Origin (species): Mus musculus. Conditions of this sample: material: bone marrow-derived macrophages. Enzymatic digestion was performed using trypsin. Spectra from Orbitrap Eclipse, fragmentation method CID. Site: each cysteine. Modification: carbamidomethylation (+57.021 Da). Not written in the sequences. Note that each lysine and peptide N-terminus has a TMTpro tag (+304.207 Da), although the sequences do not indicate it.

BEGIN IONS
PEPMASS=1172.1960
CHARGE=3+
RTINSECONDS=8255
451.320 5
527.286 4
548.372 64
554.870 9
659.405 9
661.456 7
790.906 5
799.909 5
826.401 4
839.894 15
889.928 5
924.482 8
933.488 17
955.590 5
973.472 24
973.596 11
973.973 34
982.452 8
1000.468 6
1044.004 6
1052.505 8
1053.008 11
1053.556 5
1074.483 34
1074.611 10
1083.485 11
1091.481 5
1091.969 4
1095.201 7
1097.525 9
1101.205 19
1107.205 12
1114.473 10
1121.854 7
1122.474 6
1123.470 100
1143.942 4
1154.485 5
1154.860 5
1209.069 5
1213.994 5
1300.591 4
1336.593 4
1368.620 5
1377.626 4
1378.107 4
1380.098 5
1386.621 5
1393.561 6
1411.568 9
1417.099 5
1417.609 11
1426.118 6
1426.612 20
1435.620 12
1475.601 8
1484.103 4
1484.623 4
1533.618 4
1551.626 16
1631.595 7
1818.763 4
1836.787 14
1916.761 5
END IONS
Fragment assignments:
ion	m/z
y1	451.320
y6++	527.286
y2	548.372
b4-H3PO4	659.405
y3	661.456
y12-H3PO4++	790.906
b5-H2O	826.401
y12++	839.894
y15-H3PO4++	924.482
y6-H3PO4	955.590
y15++	973.472
y15++ isotope	973.973
b7-H3PO4	1000.468
y17++	1052.505
y17++ isotope	1053.008
y6	1053.556
b8-H3PO4	1097.525
y20++	1209.069
b10-H2O	1393.561
b10	1411.568
b12-H2O	1551.626
b15	1836.787
Assignment: T(ph)ASISS(ph)SPSEGTPAVGSYGCTPQS(ph)LPK
Confidence in the match: long shot, 20%
Also possible: T(ph)ASISSS(ph)PSEGTPAVGSYGCT(ph)PQSLPK [long shot, 15%]; TAS(ph)ISS(ph)SPSEGTPAVGSYGCT(ph)PQSLPK [long shot, 15%]; T(ph)ASIS(ph)SSPSEGTPAVGSYGCT(ph)PQSLPK [long shot, 10%]
Localization is not certain.
Observed mass: 3513.566 Da